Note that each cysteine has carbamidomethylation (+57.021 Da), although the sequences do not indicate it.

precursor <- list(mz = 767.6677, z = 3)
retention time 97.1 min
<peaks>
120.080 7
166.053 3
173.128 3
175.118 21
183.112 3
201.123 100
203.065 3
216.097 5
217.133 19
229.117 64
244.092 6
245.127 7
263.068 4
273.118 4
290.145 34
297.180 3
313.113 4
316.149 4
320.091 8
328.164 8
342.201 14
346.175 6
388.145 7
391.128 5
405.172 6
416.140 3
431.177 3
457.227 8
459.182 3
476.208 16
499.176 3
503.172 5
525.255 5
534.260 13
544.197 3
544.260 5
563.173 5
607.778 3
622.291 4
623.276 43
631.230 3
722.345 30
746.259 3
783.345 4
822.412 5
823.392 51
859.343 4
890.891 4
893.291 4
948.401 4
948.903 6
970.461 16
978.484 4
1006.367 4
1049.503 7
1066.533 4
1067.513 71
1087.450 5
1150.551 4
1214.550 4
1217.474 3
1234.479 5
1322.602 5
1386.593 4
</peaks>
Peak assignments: 175.118: y1; 290.145: y2; 405.172: y3; 476.208: y4; 623.276: y5; 722.345: y6; 823.392: y7; 970.461: y8; 1067.513: y9; 534.260: y9 2+; 1214.550: y10; 607.778: y10 2+; 1386.593: y12; 229.117: b2; 342.201: b3; 457.227: b4; 544.260: b5; 1087.450: b11; 1234.479: b12; 273.118: y2-NH3; 388.145: y3-NH3; 459.182: y4-NH3; 1049.503: y9-H2O; 525.255: y9-H2O 2+; 1150.551: y10-CH4SO; 1322.602: y12-CH4SO; 201.123: a2; 203.065: internal DS; 216.097: internal SQ; 217.133: internal PF-CO; 244.092: internal GDA; 245.127: internal PF; 263.068: internal DM[+15.9949]; 316.149: internal IDS; 320.091: internal GDM[+15.9949]; 328.164: internal PFT-H2O; 346.175: internal PFT; 391.128: internal AGDM[+15.9949]; 120.080: imm(F)
Match: DIIDSQGDAGDM[+15.9949]PFTVFAN[+0.9840]DR (0.99)
Modifications: oxidation on M12 and deamidation on N19 | Chemical formula: C97H145N25O38S | Cleavages seen: 15 of 20 | Protein: PEFG-CTERM sorting domain-containing protein (NVIE_022810, A0A060HTW6) | Location: 184-204 | Protein's organism: Nitrososphaera viennensis

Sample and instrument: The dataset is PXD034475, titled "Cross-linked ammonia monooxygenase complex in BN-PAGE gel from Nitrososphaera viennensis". The sample analysed here came from Nitrososphaera viennensis EN76. Proteins were proteolysed with trypsin. Spectra were recorded on Q Exactive HF using HCD fragmentation.